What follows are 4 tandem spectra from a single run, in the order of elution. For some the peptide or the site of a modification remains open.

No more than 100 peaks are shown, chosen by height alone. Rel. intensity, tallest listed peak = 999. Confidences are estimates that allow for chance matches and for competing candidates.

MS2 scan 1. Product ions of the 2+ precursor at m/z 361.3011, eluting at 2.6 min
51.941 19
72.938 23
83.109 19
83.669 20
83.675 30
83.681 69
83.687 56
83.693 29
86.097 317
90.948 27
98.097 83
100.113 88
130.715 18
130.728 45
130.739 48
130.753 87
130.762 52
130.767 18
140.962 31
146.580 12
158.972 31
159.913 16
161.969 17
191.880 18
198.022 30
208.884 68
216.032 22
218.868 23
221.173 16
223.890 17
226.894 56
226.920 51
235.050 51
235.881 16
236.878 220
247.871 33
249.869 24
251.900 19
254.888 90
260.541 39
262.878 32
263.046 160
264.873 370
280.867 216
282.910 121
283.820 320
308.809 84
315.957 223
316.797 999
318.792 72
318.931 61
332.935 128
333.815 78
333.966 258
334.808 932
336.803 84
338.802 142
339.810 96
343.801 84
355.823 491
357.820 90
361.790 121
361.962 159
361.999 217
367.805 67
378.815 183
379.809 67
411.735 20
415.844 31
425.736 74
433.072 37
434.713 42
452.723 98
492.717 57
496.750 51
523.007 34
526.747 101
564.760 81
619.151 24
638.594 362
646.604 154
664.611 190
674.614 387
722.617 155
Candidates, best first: unassigned

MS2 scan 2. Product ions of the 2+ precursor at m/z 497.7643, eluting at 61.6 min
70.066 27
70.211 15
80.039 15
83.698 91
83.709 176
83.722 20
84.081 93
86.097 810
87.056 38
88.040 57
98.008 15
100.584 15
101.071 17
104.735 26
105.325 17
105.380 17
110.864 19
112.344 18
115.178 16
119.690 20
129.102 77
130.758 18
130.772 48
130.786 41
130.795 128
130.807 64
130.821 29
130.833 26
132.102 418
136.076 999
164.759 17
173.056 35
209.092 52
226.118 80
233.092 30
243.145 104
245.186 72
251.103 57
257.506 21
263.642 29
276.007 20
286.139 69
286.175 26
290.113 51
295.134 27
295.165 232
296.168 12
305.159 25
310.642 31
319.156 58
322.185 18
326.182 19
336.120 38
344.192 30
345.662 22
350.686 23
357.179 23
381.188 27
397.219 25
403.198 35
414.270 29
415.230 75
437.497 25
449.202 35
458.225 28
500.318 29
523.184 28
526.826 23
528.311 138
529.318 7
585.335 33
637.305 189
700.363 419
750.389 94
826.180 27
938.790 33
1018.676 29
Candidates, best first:
- NKTAIGDYL, fairly confident
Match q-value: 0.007
Peak identities:
84.081: imm. K-NH3
86.097: imm. L/I
87.056: a1
88.040: imm. D
132.102: y1
136.076: imm. Y
173.056: internal-GD
226.118: b2-NH3
243.145: b2
286.139: internal-IGD
286.175: internal-TAI
295.165: y2
296.168: y2 isotope
326.182: b3-H2O
336.120: internal-GDY
344.192: b3
350.686: b7++
357.179: internal-AIGD
397.219: b4-H2O
414.270: internal-KTAI
415.230: b4
449.202: y4-H2O
500.318: a5
528.311: b5
529.318: b5 isotope
585.335: b6
700.363: b7

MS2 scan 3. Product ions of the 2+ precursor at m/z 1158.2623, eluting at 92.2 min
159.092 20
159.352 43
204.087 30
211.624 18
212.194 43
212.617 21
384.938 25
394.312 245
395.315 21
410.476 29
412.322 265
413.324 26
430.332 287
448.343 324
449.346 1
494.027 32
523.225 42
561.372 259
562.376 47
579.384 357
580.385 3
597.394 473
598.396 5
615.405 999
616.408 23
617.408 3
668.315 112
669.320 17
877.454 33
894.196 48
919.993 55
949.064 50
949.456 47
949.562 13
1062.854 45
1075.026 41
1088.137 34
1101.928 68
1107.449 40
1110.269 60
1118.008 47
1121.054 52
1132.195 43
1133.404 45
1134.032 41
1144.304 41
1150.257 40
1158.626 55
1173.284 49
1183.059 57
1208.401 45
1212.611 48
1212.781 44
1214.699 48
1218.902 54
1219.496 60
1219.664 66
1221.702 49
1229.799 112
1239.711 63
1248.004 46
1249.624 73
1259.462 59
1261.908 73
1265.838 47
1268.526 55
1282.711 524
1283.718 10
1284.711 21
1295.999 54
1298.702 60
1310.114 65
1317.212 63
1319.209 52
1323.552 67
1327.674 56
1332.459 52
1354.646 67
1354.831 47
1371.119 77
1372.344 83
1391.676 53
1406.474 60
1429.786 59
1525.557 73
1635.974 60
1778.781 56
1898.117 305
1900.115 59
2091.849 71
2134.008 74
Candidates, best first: unidentified

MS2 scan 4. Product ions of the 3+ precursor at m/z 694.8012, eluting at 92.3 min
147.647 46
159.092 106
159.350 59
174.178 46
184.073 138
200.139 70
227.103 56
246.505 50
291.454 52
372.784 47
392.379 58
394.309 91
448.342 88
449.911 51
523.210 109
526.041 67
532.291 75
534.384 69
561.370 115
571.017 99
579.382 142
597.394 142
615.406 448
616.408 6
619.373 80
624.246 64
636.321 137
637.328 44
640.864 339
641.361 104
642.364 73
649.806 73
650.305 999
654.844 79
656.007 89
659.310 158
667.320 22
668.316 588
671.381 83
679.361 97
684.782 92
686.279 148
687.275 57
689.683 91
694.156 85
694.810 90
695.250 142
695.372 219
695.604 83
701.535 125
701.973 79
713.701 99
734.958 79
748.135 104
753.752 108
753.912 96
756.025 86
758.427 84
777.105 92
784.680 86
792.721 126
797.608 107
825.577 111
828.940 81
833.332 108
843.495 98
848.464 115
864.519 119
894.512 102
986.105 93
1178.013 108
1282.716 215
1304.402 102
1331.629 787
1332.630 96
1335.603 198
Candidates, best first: not identified

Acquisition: Species sampled: Homo sapiens. The sample: material: lung tumor tissue; clinical group: non-small cell lung carcinoma; extract: MHC class I immunoprecipitation (W6/32), eluted peptides. Enzyme field: none; sample not digested. Instrument | orbitrap.